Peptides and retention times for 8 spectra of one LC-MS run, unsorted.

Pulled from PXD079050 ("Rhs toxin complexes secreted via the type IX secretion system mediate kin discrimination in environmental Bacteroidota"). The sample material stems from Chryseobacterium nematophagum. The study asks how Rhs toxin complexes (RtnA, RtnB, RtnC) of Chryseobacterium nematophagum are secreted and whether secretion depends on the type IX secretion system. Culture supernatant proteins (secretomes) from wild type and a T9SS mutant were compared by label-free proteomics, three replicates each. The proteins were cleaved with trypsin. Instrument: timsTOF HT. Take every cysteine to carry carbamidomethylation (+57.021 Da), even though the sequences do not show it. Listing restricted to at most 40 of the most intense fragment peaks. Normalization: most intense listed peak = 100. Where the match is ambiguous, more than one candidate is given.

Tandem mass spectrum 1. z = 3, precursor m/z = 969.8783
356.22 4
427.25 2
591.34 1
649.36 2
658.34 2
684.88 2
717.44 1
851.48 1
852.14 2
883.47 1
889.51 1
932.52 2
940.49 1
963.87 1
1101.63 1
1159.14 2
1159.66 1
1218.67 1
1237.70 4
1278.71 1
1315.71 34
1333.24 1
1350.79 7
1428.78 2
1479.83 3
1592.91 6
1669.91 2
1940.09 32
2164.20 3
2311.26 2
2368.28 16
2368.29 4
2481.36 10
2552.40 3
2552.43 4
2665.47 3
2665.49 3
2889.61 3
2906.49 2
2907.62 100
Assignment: LELALGFSHGIVLELPGEVKVDTLTEK
Reliability: 0.99
Alternatives: none in contention
Peak annotations:
356.22 4 b_3+
427.25 2 b_4+
591.34 1 y_5+
649.36 2 y_12-H2O++
658.34 2 unassigned
684.88 2 unassigned
717.44 1 unassigned
851.48 1 unassigned
852.14 2 unassigned
883.47 1 unassigned
889.51 1 unassigned
932.52 2 unassigned
940.49 1 unassigned
963.87 1 prec-H2O+++
1101.63 1 b_21++
1159.14 2 b_22++
1159.66 1 unassigned
1218.67 1 y_11+
1237.70 4 b_12+
1278.71 1 unassigned
1315.71 34 y_12+
1333.24 1 y_25++
1350.79 7 b_13+
1428.78 2 y_13+
1479.83 3 b_14+
1592.91 6 b_15+
1669.91 2 unassigned
1940.09 32 y_18+
2164.20 3 y_20+
2311.26 2 y_21+
2368.28 16 y_22+
2368.29 4 unassigned
2481.36 10 y_23+
2552.40 3 y_24+
2552.43 4 unassigned
2665.47 3 unassigned
2665.49 3 y_25+
2889.61 3 unassigned
2906.49 2 unassigned
2907.62 100 prec+
Recorded at 68.1 min

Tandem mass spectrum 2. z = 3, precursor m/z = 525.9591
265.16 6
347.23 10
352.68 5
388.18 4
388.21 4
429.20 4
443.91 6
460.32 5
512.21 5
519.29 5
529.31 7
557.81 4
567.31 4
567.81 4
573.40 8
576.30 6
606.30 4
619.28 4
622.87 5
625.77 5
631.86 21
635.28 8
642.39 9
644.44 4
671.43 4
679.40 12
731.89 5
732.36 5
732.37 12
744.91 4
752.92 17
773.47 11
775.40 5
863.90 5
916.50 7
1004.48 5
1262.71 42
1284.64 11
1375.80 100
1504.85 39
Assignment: AEIDRFAEALISIK
Reliability: 0.90
Alternatives: none in contention
Peak annotations:
265.16 6 unassigned
347.23 10 y_3+
352.68 5 unassigned
388.18 4 unassigned
388.21 4 unassigned
429.20 4 b_4+
443.91 6 unassigned
460.32 5 y_4+
512.21 5 unassigned
519.29 5 unassigned
529.31 7 unassigned
557.81 4 unassigned
567.31 4 unassigned
567.81 4 unassigned
573.40 8 y_5+
576.30 6 unassigned
606.30 4 unassigned
619.28 4 unassigned
622.87 5 unassigned
625.77 5 unassigned
631.86 21 y_11++
635.28 8 unassigned
642.39 9 unassigned
644.44 4 y_6+
671.43 4 unassigned
679.40 12 y_12-H2O++
731.89 5 unassigned
732.36 5 unassigned
732.37 12 b_6+
744.91 4 unassigned
752.92 17 y_13++
773.47 11 y_7+
775.40 5 unassigned
863.90 5 unassigned
916.50 7 unassigned
1004.48 5 unassigned
1262.71 42 y_11+
1284.64 11 unassigned
1375.80 100 y_12+
1504.85 39 y_13+
Recorded at 52.8 min

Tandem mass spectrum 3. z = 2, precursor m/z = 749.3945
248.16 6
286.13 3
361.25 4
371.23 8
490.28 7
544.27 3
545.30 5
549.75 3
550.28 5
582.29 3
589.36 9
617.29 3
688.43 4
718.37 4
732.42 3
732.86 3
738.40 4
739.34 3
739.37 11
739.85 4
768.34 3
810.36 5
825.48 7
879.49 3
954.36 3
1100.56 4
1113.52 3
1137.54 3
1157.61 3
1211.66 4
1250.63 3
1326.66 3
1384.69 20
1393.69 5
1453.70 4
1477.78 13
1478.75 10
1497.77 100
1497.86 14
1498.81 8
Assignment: IGDINCHVVELTK
Reliability: 0.99
Alternatives: none in contention
Peak annotations:
248.16 6 y_2+
286.13 3 b_3+
361.25 4 y_3+
371.23 8 unassigned
490.28 7 y_4+
544.27 3 unassigned
545.30 5 unassigned
549.75 3 unassigned
550.28 5 y_9++
582.29 3 unassigned
589.36 9 y_5+
617.29 3 b_11-NH3++
688.43 4 y_6+
718.37 4 unassigned
732.42 3 unassigned
732.86 3 unassigned
738.40 4 unassigned
739.34 3 unassigned
739.37 11 unassigned
739.85 4 unassigned
768.34 3 unassigned
810.36 5 b_7+
825.48 7 y_7+
879.49 3 unassigned
954.36 3 unassigned
1100.56 4 unassigned
1113.52 3 unassigned
1137.54 3 b_10+
1157.61 3 unassigned
1211.66 4 unassigned
1250.63 3 b_11+
1326.66 3 unassigned
1384.69 20 y_12+
1393.69 5 unassigned
1453.70 4 unassigned
1477.78 13 unassigned
1478.75 10 unassigned
1497.77 100 prec+
1497.86 14 unassigned
1498.81 8 unassigned
Recorded at 32.7 min

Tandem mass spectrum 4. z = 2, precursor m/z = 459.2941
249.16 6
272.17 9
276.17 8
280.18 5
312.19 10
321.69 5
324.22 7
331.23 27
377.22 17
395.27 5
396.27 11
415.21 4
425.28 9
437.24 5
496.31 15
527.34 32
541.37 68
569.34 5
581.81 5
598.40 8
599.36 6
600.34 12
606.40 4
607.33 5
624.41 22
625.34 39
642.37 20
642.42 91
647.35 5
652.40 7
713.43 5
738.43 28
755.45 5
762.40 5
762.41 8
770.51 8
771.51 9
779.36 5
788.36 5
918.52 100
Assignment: FKTPIIAK
Reliability: 0.99
Alternatives: none in contention
Peak annotations:
249.16 6 unassigned
272.17 9 unassigned
276.17 8 b_2+
280.18 5 unassigned
312.19 10 unassigned
321.69 5 unassigned
324.22 7 unassigned
331.23 27 y_3+
377.22 17 b_3+
395.27 5 PIIA internal
396.27 11 unassigned
415.21 4 unassigned
425.28 9 TPII internal
437.24 5 unassigned
496.31 15 unassigned
527.34 32 unassigned
541.37 68 y_5+
569.34 5 b_5-H2O+
581.81 5 unassigned
598.40 8 unassigned
599.36 6 unassigned
600.34 12 unassigned
606.40 4 unassigned
607.33 5 unassigned
624.41 22 y_6-H2O+
625.34 39 unassigned
642.37 20 unassigned
642.42 91 y_6+
647.35 5 unassigned
652.40 7 unassigned
713.43 5 unassigned
738.43 28 unassigned
755.45 5 unassigned
762.40 5 unassigned
762.41 8 unassigned
770.51 8 y_7+
771.51 9 unassigned
779.36 5 unassigned
788.36 5 unassigned
918.52 100 unassigned
Recorded at 27.6 min

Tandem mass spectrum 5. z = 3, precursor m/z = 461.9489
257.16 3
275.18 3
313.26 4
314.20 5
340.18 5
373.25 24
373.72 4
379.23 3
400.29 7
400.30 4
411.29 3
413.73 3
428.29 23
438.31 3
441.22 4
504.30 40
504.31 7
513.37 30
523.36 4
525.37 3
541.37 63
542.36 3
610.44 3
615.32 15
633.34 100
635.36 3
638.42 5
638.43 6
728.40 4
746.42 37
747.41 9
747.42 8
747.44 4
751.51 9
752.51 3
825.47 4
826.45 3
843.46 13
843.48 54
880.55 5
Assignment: KVSIIPLEMVVR
Reliability: 0.90
Alternatives: none in contention
Peak annotations:
257.16 3 unassigned
275.18 3 unassigned
313.26 4 unassigned
314.20 5 unassigned
340.18 5 PLE internal
373.25 24 y_3+
373.72 4 y_6++
379.23 3 unassigned
400.29 7 a_4+
400.30 4 unassigned
411.29 3 unassigned
413.73 3 y_7-NH3++
428.29 23 b_4+
438.31 3 unassigned
441.22 4 unassigned
504.30 40 y_4+
504.31 7 unassigned
513.37 30 a_5+
523.36 4 b_5-H2O+
525.37 3 unassigned
541.37 63 b_5+
542.36 3 unassigned
610.44 3 unassigned
615.32 15 y_5-H2O+
633.34 100 y_5+
635.36 3 unassigned
638.42 5 b_6+
638.43 6 unassigned
728.40 4 y_6-H2O+
746.42 37 y_6+
747.41 9 unassigned
747.42 8 unassigned
747.44 4 unassigned
751.51 9 b_7+
752.51 3 unassigned
825.47 4 y_7-H2O+
826.45 3 y_7-NH3+
843.46 13 unassigned
843.48 54 y_7+
880.55 5 b_8+
Recorded at 48.5 min

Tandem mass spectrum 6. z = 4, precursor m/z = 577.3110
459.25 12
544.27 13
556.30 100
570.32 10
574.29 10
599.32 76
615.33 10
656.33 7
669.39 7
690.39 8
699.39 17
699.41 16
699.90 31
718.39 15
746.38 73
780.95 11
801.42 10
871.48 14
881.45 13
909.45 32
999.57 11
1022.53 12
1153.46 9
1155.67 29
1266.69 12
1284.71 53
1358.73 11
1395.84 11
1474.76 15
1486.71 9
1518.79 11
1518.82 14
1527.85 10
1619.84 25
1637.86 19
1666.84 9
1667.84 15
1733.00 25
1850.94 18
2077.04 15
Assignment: RALEEFYIEGVKTTIPFHR
Reliability: 0.99
Alternatives: none in contention
Peak annotations:
459.25 12 y_3+
544.27 13 unassigned
556.30 100 y_4+
570.32 10 unassigned
574.29 10 unassigned
599.32 76 b_5+
615.33 10 unassigned
656.33 7 unassigned
669.39 7 y_5+
690.39 8 y_12-H2O++
699.39 17 y_12++
699.41 16 unassigned
699.90 31 unassigned
718.39 15 b_12++
746.38 73 b_6+
780.95 11 y_13++
801.42 10 unassigned
871.48 14 y_7+
881.45 13 a_7+
909.45 32 b_7+
999.57 11 y_8+
1022.53 12 b_8+
1153.46 9 unassigned
1155.67 29 y_10+
1266.69 12 y_11-H2O+
1284.71 53 y_11+
1358.73 11 unassigned
1395.84 11 unassigned
1474.76 15 unassigned
1486.71 9 unassigned
1518.79 11 b_13-H2O+
1518.82 14 unassigned
1527.85 10 unassigned
1619.84 25 b_14-H2O+
1637.86 19 b_14+
1666.84 9 unassigned
1667.84 15 unassigned
1733.00 25 unassigned
1850.94 18 unassigned
2077.04 15 unassigned
Recorded at 43.3 min

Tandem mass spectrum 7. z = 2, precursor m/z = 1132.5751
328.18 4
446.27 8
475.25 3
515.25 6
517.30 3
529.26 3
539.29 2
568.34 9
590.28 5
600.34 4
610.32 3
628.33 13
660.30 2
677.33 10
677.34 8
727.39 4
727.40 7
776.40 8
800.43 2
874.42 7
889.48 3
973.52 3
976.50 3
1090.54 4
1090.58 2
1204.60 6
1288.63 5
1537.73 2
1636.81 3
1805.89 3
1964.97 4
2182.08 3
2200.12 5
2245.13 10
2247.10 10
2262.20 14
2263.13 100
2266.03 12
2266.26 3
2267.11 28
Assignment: IDASAAVVM(ox)SVNNSLVCAGLEK
Reliability: 0.99
Alternatives: none in contention
Peak annotations:
328.18 4 unassigned
446.27 8 y_4+
475.25 3 unassigned
515.25 6 unassigned
517.30 3 y_5+
529.26 3 b_6+
539.29 2 unassigned
568.34 9 unassigned
590.28 5 unassigned
600.34 4 a_7+
610.32 3 b_7-H2O+
628.33 13 b_7+
660.30 2 y_6-NH3+
677.33 10 y_6+
677.34 8 unassigned
727.39 4 unassigned
727.40 7 b_8+
776.40 8 y_7+
800.43 2 unassigned
874.42 7 b_9+
889.48 3 y_8+
973.52 3 unassigned
976.50 3 y_9+
1090.54 4 y_10+
1090.58 2 unassigned
1204.60 6 y_11+
1288.63 5 b_13+
1537.73 2 y_14+
1636.81 3 y_15+
1805.89 3 unassigned
1964.97 4 y_19+
2182.08 3 unassigned
2200.12 5 unassigned
2245.13 10 unassigned
2247.10 10 unassigned
2262.20 14 unassigned
2263.13 100 unassigned
2266.03 12 unassigned
2266.26 3 unassigned
2267.11 28 unassigned
Another precursor seems to contribute: FIDVDIENETLTATMPVQPK, charge 2, m/z 1131.08; its peaks: 475.25 [b_4+], 568.34 [y_5+], 590.28 [b_5+], 800.43 [y_7+]
Recorded at 52.7 min

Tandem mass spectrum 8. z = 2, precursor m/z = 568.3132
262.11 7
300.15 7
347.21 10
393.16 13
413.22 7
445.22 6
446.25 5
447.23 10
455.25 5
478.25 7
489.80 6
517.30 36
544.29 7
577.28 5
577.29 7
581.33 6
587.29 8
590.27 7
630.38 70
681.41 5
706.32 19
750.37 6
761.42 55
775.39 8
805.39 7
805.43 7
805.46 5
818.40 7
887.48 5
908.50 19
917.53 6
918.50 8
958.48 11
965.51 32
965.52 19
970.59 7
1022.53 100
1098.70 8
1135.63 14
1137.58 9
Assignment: IGGFMIAEVAK
Reliability: 0.99
Alternatives: none in contention
Peak annotations:
262.11 7 unassigned
300.15 7 AEV internal
347.21 10 unassigned
393.16 13 GGFM internal
413.22 7 unassigned
445.22 6 unassigned
446.25 5 unassigned
447.23 10 unassigned
455.25 5 unassigned
478.25 7 unassigned
489.80 6 unassigned
517.30 36 y_5+
544.29 7 unassigned
577.28 5 unassigned
577.29 7 unassigned
581.33 6 unassigned
587.29 8 unassigned
590.27 7 unassigned
630.38 70 y_6+
681.41 5 unassigned
706.32 19 unassigned
750.37 6 unassigned
761.42 55 y_7+
775.39 8 unassigned
805.39 7 unassigned
805.43 7 unassigned
805.46 5 unassigned
818.40 7 unassigned
887.48 5 unassigned
908.50 19 y_8+
917.53 6 unassigned
918.50 8 unassigned
958.48 11 unassigned
965.51 32 y_9+
965.52 19 unassigned
970.59 7 unassigned
1022.53 100 y_10+
1098.70 8 unassigned
1135.63 14 unassigned
1137.58 9 unassigned
Recorded at 43.4 min